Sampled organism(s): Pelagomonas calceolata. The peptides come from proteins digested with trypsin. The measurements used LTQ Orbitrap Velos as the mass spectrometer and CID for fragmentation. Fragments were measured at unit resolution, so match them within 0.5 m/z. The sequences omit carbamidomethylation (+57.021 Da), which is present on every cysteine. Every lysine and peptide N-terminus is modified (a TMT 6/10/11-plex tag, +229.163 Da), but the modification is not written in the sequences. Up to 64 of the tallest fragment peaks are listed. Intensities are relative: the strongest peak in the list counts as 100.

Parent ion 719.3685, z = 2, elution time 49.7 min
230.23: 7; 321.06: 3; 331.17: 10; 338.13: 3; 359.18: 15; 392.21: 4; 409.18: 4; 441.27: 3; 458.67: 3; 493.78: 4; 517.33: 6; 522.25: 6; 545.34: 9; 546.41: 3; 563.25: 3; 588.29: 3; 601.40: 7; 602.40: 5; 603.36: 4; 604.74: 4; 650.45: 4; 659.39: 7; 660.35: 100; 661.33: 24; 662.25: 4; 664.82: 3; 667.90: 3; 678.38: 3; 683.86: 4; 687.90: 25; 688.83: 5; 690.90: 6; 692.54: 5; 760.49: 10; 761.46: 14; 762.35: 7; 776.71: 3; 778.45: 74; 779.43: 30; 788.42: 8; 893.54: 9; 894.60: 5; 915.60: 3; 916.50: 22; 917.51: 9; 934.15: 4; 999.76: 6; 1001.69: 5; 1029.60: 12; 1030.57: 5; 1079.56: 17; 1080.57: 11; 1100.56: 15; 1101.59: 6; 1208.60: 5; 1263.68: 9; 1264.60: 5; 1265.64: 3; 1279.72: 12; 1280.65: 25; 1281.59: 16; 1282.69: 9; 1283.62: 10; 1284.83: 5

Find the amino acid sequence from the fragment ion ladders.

Precursor m/z 719.3685, charge 2+, neutral mass 1436.722 Da.

The y ions, taken from the C-terminus, build up from water plus a proton (19.018):
y2 338.13: +319.11 = a gap consistent with R + Y
y3 409.18: +71.05 = A
y4 522.25: +113.07 = L/I
y5 650.45: +128.20 = Q
y6 778.45: +128.00 = Q
y7 893.54: +115.09 = D
y8 1079.56: +186.02 = W
The last y ion falls 358.17 short of MH+, which corresponds to E with the terminal +229.16

b ladder (N-terminus first), start = proton (1.007):
b1 359.18: +358.17 = E with the terminal +229.16
b2 545.34: +186.16 = W
b3 660.35: +115.01 = D
b4 788.42: +128.07 = Q
b5 916.50: +128.08 = Q
b6 1029.60: +113.10 = L/I
b7 1100.56: +70.96 = A
b8 1263.68: +163.12 = Y
What remains between the final b ion and the whole peptide (MH+, less water)? 156.04 = R

EWDQQIAYR matches; calculated mass 1436.725 Da. The mass differences alone cannot distinguish L from I.

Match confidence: 0.99
Peaks accounted for:
m/z 331.17: a1
m/z 338.13: y2
m/z 359.18: b1
m/z 392.21: y3-NH3
m/z 409.18: y3
m/z 517.33: a2
m/z 522.25: y4
m/z 545.34: b2
m/z 546.41: b2 isotope
m/z 650.45: y5
m/z 660.35: b3
m/z 661.33: b3 isotope
m/z 760.49: y6-H2O or a4
m/z 761.46: y6-NH3
m/z 762.35: y6-NH3 isotope
m/z 778.45: y6
m/z 779.43: y6 isotope
m/z 788.42: b4
m/z 893.54: y7
m/z 894.60: y7 isotope
m/z 916.50: b5
m/z 917.51: b5 isotope
m/z 1029.60: b6
m/z 1030.57: b6 isotope
m/z 1079.56: y8
m/z 1080.57: y8 isotope
m/z 1100.56: b7
m/z 1101.59: b7 isotope
m/z 1263.68: b8
m/z 1264.60: b8 isotope